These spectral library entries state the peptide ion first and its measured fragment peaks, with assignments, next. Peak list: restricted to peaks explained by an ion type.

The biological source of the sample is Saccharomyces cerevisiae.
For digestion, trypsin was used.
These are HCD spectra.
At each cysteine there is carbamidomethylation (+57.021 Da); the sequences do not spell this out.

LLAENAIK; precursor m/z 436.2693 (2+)
pico 84.045 intens. 268 (imm. E-H2O)
pico 84.081 intens. 466 (imm. K-NH3)
pico 86.097 intens. 10000 (imm. L/I)
pico 87.056 intens. 266 (imm. N)
pico 102.055 intens. 190 (imm. E)
pico 129.103 intens. 660 (y1-H2O)
pico 130.087 intens. 325 (y1-NH3)
pico 147.114 intens. 742 (y1)
pico 186.089 intens. 214 (internal NA)
pico 199.182 intens. 4438 (a2)
pico 201.089 intens. 213 (internal AE)
pico 227.177 intens. 925 (b2)
pico 260.199 intens. 554 (y2)
pico 299.174 intens. 255 (internal NAI)
pico 315.133 intens. 1043 (internal AEN)
pico 331.237 intens. 305 (y3)
pico 386.171 intens. 2120 (internal AENA)
pico 445.281 intens. 573 (y4)
pico 574.325 intens. 530 (y5)
pico 612.341 intens. 328 (b6)
pico 645.362 intens. 4092 (y6)
pico 758.447 intens. 1292 (y7)
Reliability: 99%

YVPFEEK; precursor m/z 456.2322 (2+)
pico 84.045 intens. 824 (imm. E-H2O)
pico 84.081 intens. 1570 (imm. K-NH3)
pico 102.055 intens. 357 (imm. E)
pico 120.081 intens. 1577 (imm. F)
pico 129.103 intens. 2191 (y1-H2O)
pico 130.087 intens. 679 (y1-NH3)
pico 136.076 intens. 10000 (imm. Y)
pico 147.114 intens. 1224 (y1)
pico 235.146 intens. 8945 (a2)
pico 245.130 intens. 1407 (b2-H2O)
pico 258.147 intens. 729 (y2-H2O)
pico 263.141 intens. 1075 (b2)
pico 276.158 intens. 1069 (y2)
pico 277.121 intens. 379 (internal FE)
pico 325.166 intens. 2935 (y5++)
pico 374.174 intens. 1747 (internal PFE)
pico 387.191 intens. 1333 (y3-H2O)
pico 405.201 intens. 925 (y3)
pico 503.218 intens. 1183 (internal PFEE)
pico 552.271 intens. 1633 (y4)
pico 631.310 intens. 332 (y5-H2O)
pico 649.324 intens. 5972 (y5)
Reliability: 99%

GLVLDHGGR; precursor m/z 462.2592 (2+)
pico 86.097 intens. 10000 (imm. L/I)
pico 143.119 intens. 767 (a2)
pico 171.114 intens. 522 (b2)
pico 175.120 intens. 1023 (y1)
pico 377.207 intens. 384 (y7++)
pico 426.225 intens. 906 (y4)
pico 541.253 intens. 579 (y5)
pico 654.337 intens. 634 (y6)
Reliability: 99%

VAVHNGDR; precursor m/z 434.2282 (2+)
pico 110.072 intens. 3948 (imm. H)
pico 112.087 intens. 293 (imm. R-NH3)
pico 143.119 intens. 3250 (a2)
pico 158.094 intens. 301 (y1-NH3)
pico 171.114 intens. 3918 (b2)
pico 175.120 intens. 2917 (y1)
pico 209.141 intens. 411 (internal VH-CO)
pico 237.136 intens. 1092 (internal VH)
pico 252.111 intens. 604 (internal HN)
pico 291.127 intens. 387 (y5-NH3++)
pico 299.641 intens. 10000 (y5++)
pico 308.174 intens. 392 (internal AVH)
pico 347.170 intens. 1256 (y3)
pico 349.175 intens. 2852 (y6++)
pico 376.181 intens. 257 (y7-NH3++)
pico 379.248 intens. 352 (a4)
pico 384.694 intens. 2715 (y7++)
pico 407.243 intens. 258 (b4)
pico 424.161 intens. 486 (internal HNGD)
pico 444.187 intens. 715 (y4-NH3)
pico 461.214 intens. 5674 (y4)
pico 580.263 intens. 221 (y5-H2O)
pico 581.247 intens. 462 (y5-NH3)
pico 598.274 intens. 6494 (y5)
pico 697.342 intens. 2793 (y6)
pico 768.380 intens. 1370 (y7)
Reliability: 99%

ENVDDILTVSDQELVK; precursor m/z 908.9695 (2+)
pico 129.103 intens. 1615 (y1-H2O)
pico 147.114 intens. 2349 (y1)
pico 201.125 intens. 1586 (internal TV)
pico 226.084 intens. 2224 (b2-H2O)
pico 244.095 intens. 4924 (b2)
pico 325.153 intens. 2382 (b3-H2O)
pico 440.182 intens. 1378 (b4-H2O)
pico 555.209 intens. 3857 (b5-H2O)
pico 573.220 intens. 2371 (b5)
pico 616.372 intens. 1714 (y5)
pico 668.293 intens. 1353 (b6-H2O)
pico 686.305 intens. 1952 (b6)
pico 818.432 intens. 7437 (y7)
pico 917.499 intens. 4863 (y8)
pico 1018.549 intens. 10000 (y9)
pico 1131.634 intens. 9263 (y10)
pico 1244.718 intens. 2260 (y11)
pico 1474.773 intens. 2549 (y13)
Reliability: 99%